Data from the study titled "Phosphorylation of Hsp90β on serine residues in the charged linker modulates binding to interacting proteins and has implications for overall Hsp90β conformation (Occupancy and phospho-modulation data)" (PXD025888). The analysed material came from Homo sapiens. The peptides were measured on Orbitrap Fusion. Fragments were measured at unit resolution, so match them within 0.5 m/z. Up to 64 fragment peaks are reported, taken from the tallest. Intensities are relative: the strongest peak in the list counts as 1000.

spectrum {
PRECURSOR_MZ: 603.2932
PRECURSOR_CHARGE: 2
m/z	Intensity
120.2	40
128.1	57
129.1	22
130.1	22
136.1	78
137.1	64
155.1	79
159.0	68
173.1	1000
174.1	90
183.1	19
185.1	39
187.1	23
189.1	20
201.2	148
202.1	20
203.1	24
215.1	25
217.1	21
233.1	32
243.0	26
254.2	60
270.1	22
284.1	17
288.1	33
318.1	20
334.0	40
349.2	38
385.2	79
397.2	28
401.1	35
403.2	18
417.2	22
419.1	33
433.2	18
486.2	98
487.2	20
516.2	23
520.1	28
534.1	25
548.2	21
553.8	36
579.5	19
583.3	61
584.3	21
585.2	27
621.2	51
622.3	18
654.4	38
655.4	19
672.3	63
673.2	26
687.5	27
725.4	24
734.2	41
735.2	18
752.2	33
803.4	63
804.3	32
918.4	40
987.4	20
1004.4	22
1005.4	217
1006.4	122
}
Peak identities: 155.1 (y1); 254.2 (y2); 486.2 (y4); 672.3 (y5); 918.4 (y7); 1005.4 (y8); 201.2 (b2); 288.1 (b3); 403.2 (b4); 534.1 (b5); 654.4 (y5-H2O); 987.4 (y8-H2O); 183.1 (b2-H2O); 270.1 (b3-H2O); 516.2 (b5-H2O); 173.1 (a2); 159.0 (Imm-W); 487.2 (y4 13C); 673.2 (y5 13C); 1006.4 (y8 13C)
Peptide call: SISDMWTMVK(+8.01) 0.99
Formula: C46[13C]6H84N10[15N]2O16S2
Calculated monoisotopic mass: 1204.5712 Da
Precursor error: +0.6 ppm
Share of listed intensity explained: 59%
Source protein: Nuclear pore complex protein Nup93 (NUP93, Q8N1F7)
Residues: 219-228
Organism: Homo sapiens